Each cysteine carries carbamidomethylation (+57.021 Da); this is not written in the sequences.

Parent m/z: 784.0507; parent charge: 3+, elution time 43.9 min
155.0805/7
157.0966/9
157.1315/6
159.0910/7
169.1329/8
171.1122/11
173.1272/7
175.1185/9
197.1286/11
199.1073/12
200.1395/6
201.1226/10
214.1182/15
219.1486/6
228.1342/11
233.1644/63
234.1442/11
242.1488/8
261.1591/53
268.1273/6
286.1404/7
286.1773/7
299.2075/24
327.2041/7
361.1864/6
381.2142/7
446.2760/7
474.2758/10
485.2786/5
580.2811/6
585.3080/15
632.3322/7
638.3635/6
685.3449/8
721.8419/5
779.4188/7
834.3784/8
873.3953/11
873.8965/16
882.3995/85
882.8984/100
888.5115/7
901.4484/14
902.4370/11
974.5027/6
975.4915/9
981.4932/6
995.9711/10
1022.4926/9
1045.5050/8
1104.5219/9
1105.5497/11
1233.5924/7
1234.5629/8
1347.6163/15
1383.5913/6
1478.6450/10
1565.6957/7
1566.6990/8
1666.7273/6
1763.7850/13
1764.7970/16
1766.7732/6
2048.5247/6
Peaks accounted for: 234.1442 y2+ +SK; 381.2142 y3+ +F; 585.3080 y5+ +GF; 1104.5219 y9+; 1233.5924 y10+ +E; 1347.6163 y11+ +N; 1478.6450 y12+ +M; 1565.6957 y13+ +S; 1666.7273 y14+ +T; 1763.7850 y15+ +P; 882.3995 y15++; 995.9711 y18++ +GGI; 1045.5050 y19++ +V; 261.1591 b2+ +IF; 474.2758 b5+ +VGG; 873.3953 y15-H2O++; 873.8965 y15-NH3++; 233.1644 a2+; 446.2760 a5+; 157.0966 int. VG; 171.1122 int. GI; 199.1073 int. PT; 214.1182 int. VGG; 228.1342 int. GGI; 268.1273 int. PTS-H2O; 286.1404 int. PTS; 327.2041 int. VGGI; 361.1864 int. FVGG; 882.8984 y15++ iso1; 1566.6990 y13+ iso1; 1764.7970 y15+ iso1
Possible identities:
- IFVGGIPTSMNEDEFKGFFSK (confidence 0.98)
Mods: none | Molecular formula: C109H160N24O32S | Error: -2.1 ppm | Intensity explained: 68% | Observed mass: 2349.130 Da | Order taken from the database: I1-F2, D13-K16, G17-F18, S20-K21

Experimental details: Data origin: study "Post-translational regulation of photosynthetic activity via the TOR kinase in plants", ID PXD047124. The origin of the sample is Nicotiana benthamiana. Sample conditions: material: leaf. The digest was prepared with trypsin. Measured on Q Exactive (HCD).